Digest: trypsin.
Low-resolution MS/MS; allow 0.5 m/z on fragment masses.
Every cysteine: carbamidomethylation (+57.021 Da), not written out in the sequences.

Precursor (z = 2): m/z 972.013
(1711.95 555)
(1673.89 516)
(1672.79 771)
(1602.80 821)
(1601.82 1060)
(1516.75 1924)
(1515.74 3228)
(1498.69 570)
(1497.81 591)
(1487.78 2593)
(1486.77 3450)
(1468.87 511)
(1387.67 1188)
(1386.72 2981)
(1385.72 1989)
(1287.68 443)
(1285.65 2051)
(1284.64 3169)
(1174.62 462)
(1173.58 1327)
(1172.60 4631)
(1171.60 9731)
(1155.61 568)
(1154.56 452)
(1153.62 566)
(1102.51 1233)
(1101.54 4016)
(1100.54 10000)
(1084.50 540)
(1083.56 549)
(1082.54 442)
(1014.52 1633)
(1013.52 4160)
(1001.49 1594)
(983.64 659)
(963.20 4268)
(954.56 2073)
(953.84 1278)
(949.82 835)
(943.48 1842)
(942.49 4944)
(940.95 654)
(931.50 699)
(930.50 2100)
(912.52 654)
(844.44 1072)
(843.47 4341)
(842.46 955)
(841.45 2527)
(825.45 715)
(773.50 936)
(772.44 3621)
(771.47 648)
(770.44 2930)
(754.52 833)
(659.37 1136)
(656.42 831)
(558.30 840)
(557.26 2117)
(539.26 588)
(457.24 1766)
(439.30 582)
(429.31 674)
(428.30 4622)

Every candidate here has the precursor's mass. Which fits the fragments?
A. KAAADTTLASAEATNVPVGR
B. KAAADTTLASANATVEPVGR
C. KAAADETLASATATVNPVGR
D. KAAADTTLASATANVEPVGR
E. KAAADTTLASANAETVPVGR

KAAADTTLASATANVEPVGR, option D. b and y ions matched: 19 for A, 23 for B, 7 for C, 26 for D and 19 for E.

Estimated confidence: 0.99
Ion assignments: 1100.54 = y11; 1171.60 = y12; 942.49 = y9; 1172.60 = y12 iso1; 428.30 = y4; 843.47 = b9; 963.20 = p-H2O^2; 1013.52 = y10; 1101.54 = y11 iso1; 772.44 = b8; 1486.77 = y15; 1515.74 = b16; 1284.64 = y13; 1386.72 = b15; 770.44 = y7; 1487.78 = y15 iso1; 841.45 = y8; 557.26 = y5; 930.50 = b10; 1285.65 = y13 iso1; 1385.72 = y14; 1516.75 = b16 iso1; 943.48 = y9 iso1; 457.24 = b5; 1014.52 = y10 iso1; 1001.49 = b11; 1387.67 = b15 iso1; 659.37 = b7; 844.44 = b9 iso1; 1601.82 = y16; 842.46 = y8 iso1; 773.50 = b8 iso1; 558.30 = b6; 754.52 = b8-H2O; 656.42 = y6; 1602.80 = y16 iso1; 1672.79 = y17; 825.45 = b9-H2O; 931.50 = b10 iso1; 983.64 = b11-H2O; 912.52 = b10-H2O; 771.47 = y7 iso1; 1497.81 = b16-H2O; 539.26 = y5-H2O; 439.30 = b5-H2O; 1155.61 = b13-H2O; 1153.62 = y12-H2O; 1711.95 = b18; 1083.56 = y11-NH3; 1673.89 = y17 iso1; 1468.87 = y15-H2O; 1287.68 = b14; 1082.54 = y11-H2O